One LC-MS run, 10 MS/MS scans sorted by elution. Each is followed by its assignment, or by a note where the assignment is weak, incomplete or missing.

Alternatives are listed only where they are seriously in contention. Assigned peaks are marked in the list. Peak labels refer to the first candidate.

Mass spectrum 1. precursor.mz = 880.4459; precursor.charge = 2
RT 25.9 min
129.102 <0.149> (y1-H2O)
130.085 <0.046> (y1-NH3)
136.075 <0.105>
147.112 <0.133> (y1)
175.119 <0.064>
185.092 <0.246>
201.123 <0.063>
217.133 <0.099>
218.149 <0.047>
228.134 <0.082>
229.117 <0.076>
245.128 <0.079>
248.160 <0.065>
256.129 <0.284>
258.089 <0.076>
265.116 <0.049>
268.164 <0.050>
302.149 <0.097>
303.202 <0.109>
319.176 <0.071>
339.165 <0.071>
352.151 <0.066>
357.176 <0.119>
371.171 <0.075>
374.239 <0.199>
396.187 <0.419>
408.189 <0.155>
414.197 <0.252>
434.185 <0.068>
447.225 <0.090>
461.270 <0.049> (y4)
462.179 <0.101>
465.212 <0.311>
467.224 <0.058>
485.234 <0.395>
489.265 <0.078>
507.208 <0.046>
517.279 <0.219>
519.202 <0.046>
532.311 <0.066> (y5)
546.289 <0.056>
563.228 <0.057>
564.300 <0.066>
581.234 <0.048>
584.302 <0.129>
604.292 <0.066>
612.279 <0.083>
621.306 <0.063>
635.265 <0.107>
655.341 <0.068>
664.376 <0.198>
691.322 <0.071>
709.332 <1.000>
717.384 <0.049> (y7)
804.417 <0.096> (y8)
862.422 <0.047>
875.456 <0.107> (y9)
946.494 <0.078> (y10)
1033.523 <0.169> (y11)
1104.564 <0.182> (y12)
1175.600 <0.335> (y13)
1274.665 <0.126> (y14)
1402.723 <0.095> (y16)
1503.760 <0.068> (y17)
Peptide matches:
1. (+43.01)-AAATGAVAASAASGQAEGKK - fair

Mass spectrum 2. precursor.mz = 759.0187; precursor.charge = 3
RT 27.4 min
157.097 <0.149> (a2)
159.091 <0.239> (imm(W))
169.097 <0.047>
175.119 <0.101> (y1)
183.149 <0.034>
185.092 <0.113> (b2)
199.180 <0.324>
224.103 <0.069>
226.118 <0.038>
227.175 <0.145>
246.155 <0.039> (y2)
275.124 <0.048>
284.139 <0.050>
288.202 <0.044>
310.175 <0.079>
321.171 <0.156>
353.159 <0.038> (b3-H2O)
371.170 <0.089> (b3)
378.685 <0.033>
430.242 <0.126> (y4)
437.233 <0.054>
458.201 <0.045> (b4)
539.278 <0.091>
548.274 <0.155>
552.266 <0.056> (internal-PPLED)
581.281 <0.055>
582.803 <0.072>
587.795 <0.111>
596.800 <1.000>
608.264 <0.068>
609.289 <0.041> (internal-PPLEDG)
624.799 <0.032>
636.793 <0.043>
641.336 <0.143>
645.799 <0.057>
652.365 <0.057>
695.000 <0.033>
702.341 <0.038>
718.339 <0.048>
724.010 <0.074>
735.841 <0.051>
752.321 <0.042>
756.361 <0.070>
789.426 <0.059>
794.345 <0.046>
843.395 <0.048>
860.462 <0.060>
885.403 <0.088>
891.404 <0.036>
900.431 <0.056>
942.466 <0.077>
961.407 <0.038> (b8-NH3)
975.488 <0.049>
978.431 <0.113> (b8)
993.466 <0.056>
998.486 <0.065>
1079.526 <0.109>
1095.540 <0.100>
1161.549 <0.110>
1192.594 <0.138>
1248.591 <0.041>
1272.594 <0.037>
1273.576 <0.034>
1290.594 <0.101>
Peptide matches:
1. SPWSNKYDPPLEDGAM(+57.02)PSAR - speculative
2. SPWSNKYDPPLED(+57.02)GAMPSAR - speculative
3. SPWSNKYDPPLE(+57.02)DGAMPSAR - speculative

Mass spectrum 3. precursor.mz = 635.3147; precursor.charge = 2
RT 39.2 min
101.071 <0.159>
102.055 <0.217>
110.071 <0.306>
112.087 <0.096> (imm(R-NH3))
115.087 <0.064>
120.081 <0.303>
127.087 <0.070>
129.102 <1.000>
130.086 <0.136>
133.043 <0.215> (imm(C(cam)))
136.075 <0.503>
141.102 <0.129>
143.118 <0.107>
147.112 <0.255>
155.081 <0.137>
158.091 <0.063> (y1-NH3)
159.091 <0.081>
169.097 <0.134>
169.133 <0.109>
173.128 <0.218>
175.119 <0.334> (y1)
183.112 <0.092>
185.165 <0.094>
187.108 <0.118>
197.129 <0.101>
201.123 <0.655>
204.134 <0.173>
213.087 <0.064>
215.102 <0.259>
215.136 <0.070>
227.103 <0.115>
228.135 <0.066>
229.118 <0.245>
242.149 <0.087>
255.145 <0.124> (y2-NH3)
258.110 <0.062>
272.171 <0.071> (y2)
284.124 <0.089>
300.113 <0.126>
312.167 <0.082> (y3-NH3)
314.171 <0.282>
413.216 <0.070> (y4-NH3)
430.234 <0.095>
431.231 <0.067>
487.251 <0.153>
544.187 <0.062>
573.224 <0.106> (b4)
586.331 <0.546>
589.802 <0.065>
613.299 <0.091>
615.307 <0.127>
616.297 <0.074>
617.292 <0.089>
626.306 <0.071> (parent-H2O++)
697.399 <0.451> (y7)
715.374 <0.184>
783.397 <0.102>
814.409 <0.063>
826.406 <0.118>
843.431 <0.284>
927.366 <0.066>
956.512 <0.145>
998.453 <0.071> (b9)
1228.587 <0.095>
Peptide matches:
1. C(+39.99)LC(+57.02)RPGLTGPR - tentative

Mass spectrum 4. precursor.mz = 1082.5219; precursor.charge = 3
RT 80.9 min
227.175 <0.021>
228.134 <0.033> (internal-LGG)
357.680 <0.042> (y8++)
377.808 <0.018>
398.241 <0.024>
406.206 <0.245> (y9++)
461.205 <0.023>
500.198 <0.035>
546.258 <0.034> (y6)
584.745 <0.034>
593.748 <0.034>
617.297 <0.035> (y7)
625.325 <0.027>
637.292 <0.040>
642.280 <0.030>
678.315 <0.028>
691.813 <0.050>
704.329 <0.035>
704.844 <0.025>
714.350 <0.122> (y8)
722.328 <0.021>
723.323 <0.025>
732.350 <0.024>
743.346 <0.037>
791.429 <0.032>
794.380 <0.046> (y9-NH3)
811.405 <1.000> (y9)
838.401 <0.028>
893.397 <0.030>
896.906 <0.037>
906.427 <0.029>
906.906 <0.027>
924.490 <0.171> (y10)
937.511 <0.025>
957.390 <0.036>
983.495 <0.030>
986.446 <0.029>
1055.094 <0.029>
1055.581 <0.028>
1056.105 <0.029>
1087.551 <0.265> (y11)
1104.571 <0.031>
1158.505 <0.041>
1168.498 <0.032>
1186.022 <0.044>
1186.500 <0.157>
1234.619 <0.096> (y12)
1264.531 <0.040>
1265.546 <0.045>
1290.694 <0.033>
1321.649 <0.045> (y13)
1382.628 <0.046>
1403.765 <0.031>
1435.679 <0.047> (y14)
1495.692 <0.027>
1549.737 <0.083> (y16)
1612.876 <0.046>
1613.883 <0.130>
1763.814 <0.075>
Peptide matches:
1. VTPTGPC(+57.02)SYGHGATPVLGGNSFYLPPAGAAGDR selected as M+1 - good
Calculated mass: 3243.5407 Da; Explained intensity: 57%

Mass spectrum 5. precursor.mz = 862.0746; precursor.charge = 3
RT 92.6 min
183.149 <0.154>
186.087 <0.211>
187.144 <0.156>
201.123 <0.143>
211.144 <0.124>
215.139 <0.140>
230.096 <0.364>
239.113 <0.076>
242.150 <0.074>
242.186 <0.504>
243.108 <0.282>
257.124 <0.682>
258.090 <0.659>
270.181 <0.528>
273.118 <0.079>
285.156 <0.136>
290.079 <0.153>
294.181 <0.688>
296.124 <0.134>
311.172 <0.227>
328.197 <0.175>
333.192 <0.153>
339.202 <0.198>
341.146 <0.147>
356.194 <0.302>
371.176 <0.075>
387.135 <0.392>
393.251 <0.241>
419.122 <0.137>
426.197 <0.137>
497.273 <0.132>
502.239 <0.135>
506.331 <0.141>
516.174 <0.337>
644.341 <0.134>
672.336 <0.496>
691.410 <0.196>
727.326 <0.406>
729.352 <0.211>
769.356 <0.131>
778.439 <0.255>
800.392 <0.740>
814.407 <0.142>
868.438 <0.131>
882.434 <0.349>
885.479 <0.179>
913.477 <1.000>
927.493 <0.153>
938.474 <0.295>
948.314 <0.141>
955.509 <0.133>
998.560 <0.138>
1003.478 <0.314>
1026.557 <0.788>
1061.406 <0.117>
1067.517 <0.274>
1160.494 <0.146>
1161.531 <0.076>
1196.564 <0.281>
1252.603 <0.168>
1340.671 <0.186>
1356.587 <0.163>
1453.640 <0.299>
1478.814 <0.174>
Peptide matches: unassigned

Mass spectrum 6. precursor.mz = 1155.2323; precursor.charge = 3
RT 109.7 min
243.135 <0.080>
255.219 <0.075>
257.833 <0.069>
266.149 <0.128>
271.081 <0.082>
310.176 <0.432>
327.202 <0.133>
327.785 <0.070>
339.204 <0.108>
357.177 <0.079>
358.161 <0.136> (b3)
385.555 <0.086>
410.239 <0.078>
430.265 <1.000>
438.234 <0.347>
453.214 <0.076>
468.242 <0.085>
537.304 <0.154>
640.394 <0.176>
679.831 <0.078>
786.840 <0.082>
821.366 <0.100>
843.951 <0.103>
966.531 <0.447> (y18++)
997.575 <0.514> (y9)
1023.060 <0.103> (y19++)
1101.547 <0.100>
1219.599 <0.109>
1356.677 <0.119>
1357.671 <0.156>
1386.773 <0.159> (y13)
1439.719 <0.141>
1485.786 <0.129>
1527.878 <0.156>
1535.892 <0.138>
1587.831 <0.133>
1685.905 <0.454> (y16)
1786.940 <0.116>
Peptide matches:
1. VEETQDEDDDELIFVGEISSSKPAISNILNR selected as M+1 - tentative

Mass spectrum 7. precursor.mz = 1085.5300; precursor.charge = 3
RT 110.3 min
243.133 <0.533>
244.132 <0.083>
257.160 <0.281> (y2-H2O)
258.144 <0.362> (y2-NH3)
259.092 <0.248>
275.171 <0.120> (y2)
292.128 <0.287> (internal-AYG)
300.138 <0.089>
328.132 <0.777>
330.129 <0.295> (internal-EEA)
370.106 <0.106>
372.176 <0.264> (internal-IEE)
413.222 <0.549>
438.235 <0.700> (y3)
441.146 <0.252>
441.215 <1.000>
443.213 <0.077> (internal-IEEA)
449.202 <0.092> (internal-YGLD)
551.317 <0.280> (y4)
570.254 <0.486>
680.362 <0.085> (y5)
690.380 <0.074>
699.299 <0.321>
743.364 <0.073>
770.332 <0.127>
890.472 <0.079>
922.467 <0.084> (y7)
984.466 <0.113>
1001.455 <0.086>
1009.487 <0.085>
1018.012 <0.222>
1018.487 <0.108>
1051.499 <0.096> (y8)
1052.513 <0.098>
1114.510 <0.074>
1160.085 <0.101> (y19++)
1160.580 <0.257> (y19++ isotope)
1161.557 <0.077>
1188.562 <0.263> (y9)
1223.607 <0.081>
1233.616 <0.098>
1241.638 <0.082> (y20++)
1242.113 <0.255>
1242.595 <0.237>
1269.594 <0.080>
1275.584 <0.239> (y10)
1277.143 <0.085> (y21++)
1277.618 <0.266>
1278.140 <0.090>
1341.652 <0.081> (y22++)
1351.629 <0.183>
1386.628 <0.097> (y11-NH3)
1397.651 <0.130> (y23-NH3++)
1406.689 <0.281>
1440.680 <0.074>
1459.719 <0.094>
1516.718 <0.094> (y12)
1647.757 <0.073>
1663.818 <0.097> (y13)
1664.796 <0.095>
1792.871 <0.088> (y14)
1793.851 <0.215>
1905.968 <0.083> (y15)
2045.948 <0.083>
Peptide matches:
1. C(+57.02)GLIEEAYGLDKIEFLQSHENQEIYQK - firm
Calculated mass: 3253.5601 Da; Explained intensity: 38%; Peptide ends: one end was not made by the enzyme

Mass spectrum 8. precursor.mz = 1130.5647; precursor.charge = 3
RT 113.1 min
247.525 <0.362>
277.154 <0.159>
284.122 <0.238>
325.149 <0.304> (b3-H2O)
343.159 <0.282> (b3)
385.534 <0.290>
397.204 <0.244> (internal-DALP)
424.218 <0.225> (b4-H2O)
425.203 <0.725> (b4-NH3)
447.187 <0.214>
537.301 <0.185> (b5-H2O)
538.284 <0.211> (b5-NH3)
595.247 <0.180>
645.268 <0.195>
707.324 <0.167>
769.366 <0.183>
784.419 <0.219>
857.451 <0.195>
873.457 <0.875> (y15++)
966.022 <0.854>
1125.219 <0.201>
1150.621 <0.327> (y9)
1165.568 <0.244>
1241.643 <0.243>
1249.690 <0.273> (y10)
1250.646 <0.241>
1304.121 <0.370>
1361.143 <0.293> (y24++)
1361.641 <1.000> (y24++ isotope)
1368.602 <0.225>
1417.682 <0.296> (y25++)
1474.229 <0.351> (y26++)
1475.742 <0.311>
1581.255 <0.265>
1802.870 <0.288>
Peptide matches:
1. QVDVLIDTC(+57.02)QGDDALPNGLDVTFEVTELRR selected as M+1 - good
Calculated mass: 3387.6616 Da; Explained intensity: 50%

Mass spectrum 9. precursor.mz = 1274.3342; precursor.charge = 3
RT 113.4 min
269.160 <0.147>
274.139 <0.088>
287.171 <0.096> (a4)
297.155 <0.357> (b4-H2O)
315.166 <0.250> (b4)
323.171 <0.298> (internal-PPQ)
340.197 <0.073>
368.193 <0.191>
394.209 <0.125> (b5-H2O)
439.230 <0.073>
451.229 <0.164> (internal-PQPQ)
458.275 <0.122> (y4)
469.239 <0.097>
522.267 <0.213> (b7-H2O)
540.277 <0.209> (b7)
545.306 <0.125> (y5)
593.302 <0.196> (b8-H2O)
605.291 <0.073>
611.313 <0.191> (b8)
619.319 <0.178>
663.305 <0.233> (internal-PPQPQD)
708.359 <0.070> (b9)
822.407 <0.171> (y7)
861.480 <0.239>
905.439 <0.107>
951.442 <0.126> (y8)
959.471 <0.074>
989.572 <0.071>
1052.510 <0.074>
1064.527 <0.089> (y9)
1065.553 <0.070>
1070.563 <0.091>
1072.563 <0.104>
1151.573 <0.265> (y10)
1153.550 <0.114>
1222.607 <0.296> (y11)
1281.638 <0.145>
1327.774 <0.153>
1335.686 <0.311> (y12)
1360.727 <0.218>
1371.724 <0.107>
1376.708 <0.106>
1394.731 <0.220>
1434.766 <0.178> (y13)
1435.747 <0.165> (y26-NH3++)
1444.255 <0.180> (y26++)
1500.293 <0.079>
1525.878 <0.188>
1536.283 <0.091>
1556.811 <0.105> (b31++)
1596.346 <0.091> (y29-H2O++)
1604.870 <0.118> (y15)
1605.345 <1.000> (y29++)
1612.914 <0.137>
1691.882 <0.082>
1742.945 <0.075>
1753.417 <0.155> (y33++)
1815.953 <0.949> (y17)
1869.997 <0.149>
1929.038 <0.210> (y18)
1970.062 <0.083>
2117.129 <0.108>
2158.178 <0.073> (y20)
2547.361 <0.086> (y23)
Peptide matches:
1. ATAAPAGAPPQPQDLEFTKLPNGLVIASLENYSPVSR selected as M+1 - good
Calculated mass: 3818.9843 Da; Explained intensity: 65%

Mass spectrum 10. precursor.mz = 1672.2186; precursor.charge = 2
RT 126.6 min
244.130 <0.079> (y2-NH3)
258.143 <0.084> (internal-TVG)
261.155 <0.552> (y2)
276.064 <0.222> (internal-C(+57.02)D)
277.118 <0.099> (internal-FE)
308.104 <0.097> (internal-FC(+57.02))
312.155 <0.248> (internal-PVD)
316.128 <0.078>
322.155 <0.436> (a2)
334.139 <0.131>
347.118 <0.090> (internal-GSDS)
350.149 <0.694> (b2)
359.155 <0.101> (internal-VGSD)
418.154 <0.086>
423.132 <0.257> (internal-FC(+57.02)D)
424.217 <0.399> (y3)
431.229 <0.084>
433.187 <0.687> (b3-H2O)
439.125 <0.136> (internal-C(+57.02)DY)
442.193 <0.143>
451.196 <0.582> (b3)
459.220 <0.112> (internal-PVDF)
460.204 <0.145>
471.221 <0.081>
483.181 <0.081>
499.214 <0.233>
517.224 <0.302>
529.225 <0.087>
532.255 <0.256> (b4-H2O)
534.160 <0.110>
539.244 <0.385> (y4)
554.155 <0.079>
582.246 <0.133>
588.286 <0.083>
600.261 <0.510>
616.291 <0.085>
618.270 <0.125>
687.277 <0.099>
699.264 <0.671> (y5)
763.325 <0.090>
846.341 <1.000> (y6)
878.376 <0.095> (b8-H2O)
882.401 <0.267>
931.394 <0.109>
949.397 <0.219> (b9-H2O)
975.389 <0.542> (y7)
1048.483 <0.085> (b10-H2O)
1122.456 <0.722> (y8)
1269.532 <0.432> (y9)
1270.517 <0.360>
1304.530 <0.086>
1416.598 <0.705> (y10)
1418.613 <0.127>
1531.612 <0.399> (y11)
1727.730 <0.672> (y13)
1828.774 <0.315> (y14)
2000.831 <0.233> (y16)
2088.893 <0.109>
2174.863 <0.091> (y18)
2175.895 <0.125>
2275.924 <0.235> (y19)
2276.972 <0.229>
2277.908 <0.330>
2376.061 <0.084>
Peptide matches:
1. YWTVGSDSAVTSSGDTPVDFFFEFC(+57.02)DYNK selected as M+2 - firm
Calculated mass: 3340.4183 Da; Explained intensity: 72%

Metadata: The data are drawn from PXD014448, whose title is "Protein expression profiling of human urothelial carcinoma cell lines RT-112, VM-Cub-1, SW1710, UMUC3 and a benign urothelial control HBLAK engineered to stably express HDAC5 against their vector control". The sample was prepared from Homo sapiens. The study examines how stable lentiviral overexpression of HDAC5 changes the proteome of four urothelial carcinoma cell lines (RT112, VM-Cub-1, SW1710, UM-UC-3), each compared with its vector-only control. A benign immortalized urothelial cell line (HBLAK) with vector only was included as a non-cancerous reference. Conditions of this sample: strain: VM-CUB-1; material: cultured cells; genotype: empty vector control; health: urothelial carcinoma; medium: DMEM GlutaMAX with 10% fetal calf serum. Enzymatic digestion was performed using trypsin. Setup: Q Exactive, HCD.